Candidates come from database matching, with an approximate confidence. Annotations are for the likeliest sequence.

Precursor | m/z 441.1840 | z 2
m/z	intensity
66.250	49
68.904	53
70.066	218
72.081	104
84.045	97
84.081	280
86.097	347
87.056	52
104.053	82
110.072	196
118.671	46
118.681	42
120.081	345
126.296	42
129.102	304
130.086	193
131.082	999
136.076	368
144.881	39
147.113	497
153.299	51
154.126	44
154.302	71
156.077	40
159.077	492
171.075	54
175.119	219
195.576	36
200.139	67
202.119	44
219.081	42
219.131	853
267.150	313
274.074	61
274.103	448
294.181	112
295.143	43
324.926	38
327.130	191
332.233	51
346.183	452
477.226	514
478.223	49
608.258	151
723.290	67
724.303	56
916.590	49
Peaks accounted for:
ion	m/z
y1	175.119
y4	346.183
y5	477.226
y6	608.258
y7	723.290
b2	159.077
b3	274.103
a2	131.082
imm(M)	104.053
Ranking:
* SADMMGGGR, probability 0.99
Formula: C32H56N12O13S2
Theoretical neutral mass: 880.3531 Da
Precursor mass error: +0.4 ppm
Taxon: Drosophila melanogaster

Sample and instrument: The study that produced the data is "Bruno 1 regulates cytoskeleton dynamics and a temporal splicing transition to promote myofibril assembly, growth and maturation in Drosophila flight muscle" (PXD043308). Material from Drosophila melanogaster was analysed. Digested with trypsin. Run on Q Exactive HF, fragmented with HCD.